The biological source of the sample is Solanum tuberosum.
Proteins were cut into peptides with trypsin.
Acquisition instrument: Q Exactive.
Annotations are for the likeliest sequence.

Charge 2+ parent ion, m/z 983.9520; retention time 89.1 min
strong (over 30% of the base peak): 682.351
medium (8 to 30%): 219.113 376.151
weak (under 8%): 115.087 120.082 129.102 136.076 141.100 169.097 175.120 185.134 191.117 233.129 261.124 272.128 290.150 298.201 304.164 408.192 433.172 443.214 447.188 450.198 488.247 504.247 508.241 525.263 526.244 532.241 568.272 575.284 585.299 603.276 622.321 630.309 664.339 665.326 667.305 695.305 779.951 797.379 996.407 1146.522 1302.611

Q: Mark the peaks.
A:
* 120.082 = immonium F
* 136.076 = immonium Y
* 169.097 = internal AP
* 175.120 = y1
* 191.117 = a2
* 219.113 = b2
* 233.129 = internal PY-28
* 261.124 = internal PY
* 290.150 = b3
* 304.164 = y2
* 376.151 = internal PYD
* 433.172 = internal PYDG
* 447.188 = internal APYD
* 488.247 = y4
* 508.241 = internal PPPSE
* 532.241 = internal PYDGV
* 568.272 = y5-17
* 585.299 = y5
* 664.339 = y6-18
* 665.326 = y6-17
* 682.351 = y6
* 695.305 = internal PYDGVY
* 797.379 = y7
* 1146.522 = y9
* 1302.611 = y11

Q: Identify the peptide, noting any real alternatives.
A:
- FAAPYDGVYWDPPPSER [99%]